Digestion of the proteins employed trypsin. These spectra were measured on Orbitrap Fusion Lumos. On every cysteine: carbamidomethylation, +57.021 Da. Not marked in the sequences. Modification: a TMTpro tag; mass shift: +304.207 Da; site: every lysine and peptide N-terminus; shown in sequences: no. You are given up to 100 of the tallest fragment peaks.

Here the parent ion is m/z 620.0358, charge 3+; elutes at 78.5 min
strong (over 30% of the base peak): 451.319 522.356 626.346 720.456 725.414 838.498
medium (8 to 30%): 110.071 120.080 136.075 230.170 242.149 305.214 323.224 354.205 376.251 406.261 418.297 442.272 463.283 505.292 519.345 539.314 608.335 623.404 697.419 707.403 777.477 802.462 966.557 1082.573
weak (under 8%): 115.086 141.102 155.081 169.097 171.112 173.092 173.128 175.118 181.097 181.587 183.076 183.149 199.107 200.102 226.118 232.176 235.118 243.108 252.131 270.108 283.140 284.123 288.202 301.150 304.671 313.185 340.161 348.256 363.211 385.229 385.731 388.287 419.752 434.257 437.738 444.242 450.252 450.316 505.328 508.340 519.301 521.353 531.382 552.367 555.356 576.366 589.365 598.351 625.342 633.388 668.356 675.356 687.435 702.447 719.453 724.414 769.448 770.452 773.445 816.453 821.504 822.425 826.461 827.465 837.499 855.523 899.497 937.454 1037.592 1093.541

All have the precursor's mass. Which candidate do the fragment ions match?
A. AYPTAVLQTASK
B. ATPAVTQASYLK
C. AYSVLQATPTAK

C (AYSVLQATPTAK). Matched b and y ions stand at 5 for A, 2 for B and 12 for C.

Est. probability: 0.99
Assigned peaks:
y_1 451.319
y_2 522.356
y_3 623.404
y_4 720.456
y_5 821.504
b_1 376.251
b_2 539.314
b_3 626.346
b_4 725.414
b_5 838.498
b_6 966.557
b_7 1037.592
y_2-17 505.328
y_4-18 702.447
b_3-18 608.335
b_4-18 707.403
a_1 348.256
a_3 598.351
a_4 697.419
int. AT-18 155.081
int. TP-28 171.112
int. AT 173.092
int. TP-18 181.097
int. TP 199.107
int. QA 200.102
int. LQ 242.149
int. QAT-18 283.140
int. QAT 301.150
int. LQA 313.185
Y immonium 136.075
cleaved tag 305.214